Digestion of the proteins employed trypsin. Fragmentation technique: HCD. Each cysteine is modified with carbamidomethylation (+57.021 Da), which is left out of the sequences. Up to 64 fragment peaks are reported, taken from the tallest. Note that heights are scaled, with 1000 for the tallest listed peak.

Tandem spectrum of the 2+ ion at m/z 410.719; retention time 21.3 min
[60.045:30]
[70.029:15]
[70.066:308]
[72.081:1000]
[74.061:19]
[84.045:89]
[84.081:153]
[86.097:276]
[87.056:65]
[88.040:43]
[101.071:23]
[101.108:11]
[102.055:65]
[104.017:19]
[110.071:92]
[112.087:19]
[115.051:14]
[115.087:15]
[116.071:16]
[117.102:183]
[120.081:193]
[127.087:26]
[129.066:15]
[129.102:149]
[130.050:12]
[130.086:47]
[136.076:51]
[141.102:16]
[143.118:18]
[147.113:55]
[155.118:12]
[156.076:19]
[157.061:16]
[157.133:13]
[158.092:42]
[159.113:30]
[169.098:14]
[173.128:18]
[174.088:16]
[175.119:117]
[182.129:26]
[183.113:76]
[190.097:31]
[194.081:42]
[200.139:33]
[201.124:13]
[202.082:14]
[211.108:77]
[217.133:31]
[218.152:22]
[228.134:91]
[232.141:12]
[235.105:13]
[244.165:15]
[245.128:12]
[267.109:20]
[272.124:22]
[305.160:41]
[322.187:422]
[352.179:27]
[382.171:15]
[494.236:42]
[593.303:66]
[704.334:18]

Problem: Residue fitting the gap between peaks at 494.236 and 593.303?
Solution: Spacing 99.067 -> valine (V), residue mass 99.068.

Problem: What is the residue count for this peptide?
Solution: It contains 7 residues.

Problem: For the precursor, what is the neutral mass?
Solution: 819.423 Da, obtained as 2 × (m/z − 1.00728).

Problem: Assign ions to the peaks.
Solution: 175.119 y1 +R, 322.187 y2 +F, 494.236 y4 +GD, 593.303 y5 +V, 228.134 b2 +VQ, 158.092 y1-NH3, 305.160 y2-NH3, 704.334 y6-NH3, 352.179 y6-H2O++, 211.108 b2-NH3, 200.139 a2, 272.124 internal VGD, 72.081 immonium V, 84.045 immonium Q-NH3, 88.040 immonium D, 101.071 immonium Q, 112.087 immonium R-NH3, 120.081 immonium F

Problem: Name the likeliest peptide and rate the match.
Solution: VQVGDFR, probable, 85%

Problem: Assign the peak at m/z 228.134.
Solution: The peak at m/z 228.134 comes from b2, that is, the first 2 residues (VQ), charge 1+.

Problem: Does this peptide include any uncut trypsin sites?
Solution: There are none.

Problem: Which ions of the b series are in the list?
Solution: b2.

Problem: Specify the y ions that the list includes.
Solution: y1, y2, y4 and y5.